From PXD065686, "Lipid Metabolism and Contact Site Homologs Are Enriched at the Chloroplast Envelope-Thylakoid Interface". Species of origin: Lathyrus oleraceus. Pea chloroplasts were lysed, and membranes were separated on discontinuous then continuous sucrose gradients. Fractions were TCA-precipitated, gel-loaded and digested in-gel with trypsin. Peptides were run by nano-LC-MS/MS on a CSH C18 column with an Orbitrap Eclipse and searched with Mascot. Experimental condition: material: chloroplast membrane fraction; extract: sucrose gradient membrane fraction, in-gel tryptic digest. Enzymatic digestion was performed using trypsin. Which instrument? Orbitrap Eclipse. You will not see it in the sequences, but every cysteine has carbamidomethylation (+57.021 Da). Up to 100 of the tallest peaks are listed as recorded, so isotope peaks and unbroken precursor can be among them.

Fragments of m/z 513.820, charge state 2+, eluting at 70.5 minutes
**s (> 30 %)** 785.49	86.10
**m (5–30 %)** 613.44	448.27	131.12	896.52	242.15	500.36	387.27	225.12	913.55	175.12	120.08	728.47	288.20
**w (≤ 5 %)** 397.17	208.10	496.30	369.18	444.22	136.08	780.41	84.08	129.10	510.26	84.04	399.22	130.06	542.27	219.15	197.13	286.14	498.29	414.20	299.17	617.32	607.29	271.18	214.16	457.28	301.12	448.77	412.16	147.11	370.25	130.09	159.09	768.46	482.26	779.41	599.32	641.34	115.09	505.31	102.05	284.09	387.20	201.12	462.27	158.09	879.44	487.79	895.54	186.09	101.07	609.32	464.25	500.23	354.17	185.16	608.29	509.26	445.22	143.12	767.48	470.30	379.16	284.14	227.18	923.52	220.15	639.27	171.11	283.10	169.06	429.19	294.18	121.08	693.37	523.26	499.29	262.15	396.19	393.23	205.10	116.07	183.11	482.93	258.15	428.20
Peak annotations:
y7	785.49
imm L/I	86.10
y5	613.44
y8-18^2	448.27
y8-17	896.52
b2	242.15
y4	500.36
y3	387.27
b2-17	225.12
y8	913.55
y1	175.12
y6	728.47
y2	288.20
b4-17	397.17
b5-17	510.26
imm Q-17	84.04
int(GDLL)	399.22
int(GDL)	286.14
b4	414.20
b3	299.17
a3	271.18
a2	214.16
y8^2	457.28
int(QGD)	301.12
y8-17^2	448.77
y3-17	370.25
y7-17	768.46
parent-17^2	505.31
y1-17	158.09
y8-18	895.54
int(QG)	186.09
imm Q	101.07
y7-18	767.48
int(LL)	227.18
b4-18	396.19
Assignment: LQGDLLVLR
Confidence: very high, 99%
Modified residues: none | Theoretical neutral mass: 1025.6233 Da | Matched intensity: 75% | From protein: Large ribosomal subunit protein uL29c (KIW84_071468, A0A9D4ZW27) | Residues: 78-86 | Taxon: Pisum sativum